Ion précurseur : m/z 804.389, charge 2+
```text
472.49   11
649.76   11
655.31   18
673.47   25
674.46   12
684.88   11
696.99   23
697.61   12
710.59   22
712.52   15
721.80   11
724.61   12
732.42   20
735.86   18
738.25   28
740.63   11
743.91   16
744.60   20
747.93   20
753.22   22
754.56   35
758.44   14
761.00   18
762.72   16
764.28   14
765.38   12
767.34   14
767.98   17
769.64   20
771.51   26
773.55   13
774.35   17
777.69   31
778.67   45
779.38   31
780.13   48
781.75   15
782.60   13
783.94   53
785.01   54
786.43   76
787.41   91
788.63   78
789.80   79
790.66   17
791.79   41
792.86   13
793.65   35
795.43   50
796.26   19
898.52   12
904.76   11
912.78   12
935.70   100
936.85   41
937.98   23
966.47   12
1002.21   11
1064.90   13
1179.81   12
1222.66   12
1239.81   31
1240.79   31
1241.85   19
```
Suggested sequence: SQSELQPQPEDPPR
Confidence in the match: 0.90
Elemental formula: C67H106N20O26; Cleavages seen: 4 of 13; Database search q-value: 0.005; Order not shown by the fragments: S1-Q2, S3-Q6, P7-Q8, P9-D11, P12-R14
Marked peaks:
710.59	y6
935.70	y8
696.99	y12^2
673.47	b6
898.52	b8
1239.81	b11
1222.66	b11-NH3
795.43	precursor-H2O^2
674.46	b6+i
936.85	y8+i
1240.79	b11+i

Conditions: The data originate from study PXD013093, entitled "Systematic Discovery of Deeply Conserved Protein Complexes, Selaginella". Biological source: Selaginella moellendorffii. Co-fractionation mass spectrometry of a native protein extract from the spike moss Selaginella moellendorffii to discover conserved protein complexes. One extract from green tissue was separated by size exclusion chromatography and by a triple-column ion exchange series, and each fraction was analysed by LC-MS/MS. Experimental condition: run type: fraction series; material: green tissue; extract: native protein extract, size exclusion chromatography; fraction: SEC fraction 03. Proteins were proteolysed with trypsin. Source instrument: Orbitrap Fusion Lumos. Low-resolution MS/MS; allow 0.5 m/z on fragment masses.